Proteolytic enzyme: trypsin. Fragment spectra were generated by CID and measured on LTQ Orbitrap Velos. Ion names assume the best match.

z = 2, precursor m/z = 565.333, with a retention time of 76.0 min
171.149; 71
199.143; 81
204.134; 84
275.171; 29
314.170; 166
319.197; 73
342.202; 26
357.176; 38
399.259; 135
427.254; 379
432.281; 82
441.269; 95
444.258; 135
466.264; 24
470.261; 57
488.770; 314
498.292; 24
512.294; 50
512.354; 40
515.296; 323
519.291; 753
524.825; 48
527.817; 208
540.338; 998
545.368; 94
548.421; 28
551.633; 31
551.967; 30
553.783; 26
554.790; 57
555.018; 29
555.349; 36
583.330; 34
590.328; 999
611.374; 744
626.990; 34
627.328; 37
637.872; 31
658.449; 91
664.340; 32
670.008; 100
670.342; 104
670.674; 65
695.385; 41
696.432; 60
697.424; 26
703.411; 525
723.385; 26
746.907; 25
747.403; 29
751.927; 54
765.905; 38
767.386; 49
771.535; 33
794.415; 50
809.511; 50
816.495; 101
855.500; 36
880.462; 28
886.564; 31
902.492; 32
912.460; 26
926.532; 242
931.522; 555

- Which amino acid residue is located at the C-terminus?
  It is glycine (G).

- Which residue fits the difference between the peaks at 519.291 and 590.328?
  The spacing of 71.037 matches alanine (A), whose residue mass is 71.037.

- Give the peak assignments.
  y6 (590.33) | b5 (540.34) | y5 (519.29) | b6 (611.37) | y9 (931.52) | y7 (703.41) | b4 (427.25) | b9 (926.53) | b10^2 (527.82) | b3 (314.17) | a4 (399.26) | internal PFAK (444.26) | y8 (816.50) | internal VDLI (441.27) | y2 (204.13) | b2 (199.14) | a2 (171.15) | b8 (855.50) | y3 (275.17) | internal DLI (342.20) | y9^2 (466.26)

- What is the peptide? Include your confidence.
  VVDLIAPFAKG
Assignment confidence: 99%

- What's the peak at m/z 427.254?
  The annotation at m/z 427.254 is b4, which stands for the first 4 residues (VVDL), charge 1+.

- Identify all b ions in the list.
  b2, b3, b4, b5, b6, b8, b9 and b10.